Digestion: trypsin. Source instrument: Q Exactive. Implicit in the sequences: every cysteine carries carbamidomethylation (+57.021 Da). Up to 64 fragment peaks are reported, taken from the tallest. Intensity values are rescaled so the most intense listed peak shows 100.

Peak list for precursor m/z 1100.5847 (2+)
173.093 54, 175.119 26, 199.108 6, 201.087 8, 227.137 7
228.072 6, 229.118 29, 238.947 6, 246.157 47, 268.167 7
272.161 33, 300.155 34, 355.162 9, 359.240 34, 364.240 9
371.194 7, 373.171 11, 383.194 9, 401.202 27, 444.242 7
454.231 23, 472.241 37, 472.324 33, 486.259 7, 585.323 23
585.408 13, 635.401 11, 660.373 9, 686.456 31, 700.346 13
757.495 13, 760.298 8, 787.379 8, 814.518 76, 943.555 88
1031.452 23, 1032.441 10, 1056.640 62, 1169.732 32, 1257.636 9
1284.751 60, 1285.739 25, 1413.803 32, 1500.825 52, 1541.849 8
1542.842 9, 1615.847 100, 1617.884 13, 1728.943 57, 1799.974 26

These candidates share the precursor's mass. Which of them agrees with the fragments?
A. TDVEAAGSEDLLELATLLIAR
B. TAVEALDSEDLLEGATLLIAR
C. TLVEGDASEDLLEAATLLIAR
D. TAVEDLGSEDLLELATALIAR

B; TAVEALDSEDLLEGATLLIAR.

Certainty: 99%
Interpreted peaks:
175.119  y1+
246.157  y2+
359.240  y3+
472.324  y4+
585.408  y5+
686.456  y6+
757.495  y7+
814.518  y8+
943.555  y9+
1056.640  y10+
1169.732  y11+
1284.751  y12+
1413.803  y13+
1500.825  y14+
1615.847  y15+
1728.943  y16+
1799.974  y17+
173.093  b2+
272.161  b3+
401.202  b4+
472.241  b5+
585.323  b6+
700.346  b7+
787.379  b8+
1031.452  b10+
1257.636  b12+
383.194  b4-H2O+
454.231  b5-H2O+
444.242  a5+
201.087  int. EA
229.118  int. VE
300.155  int. AVE
371.194  int. AVEA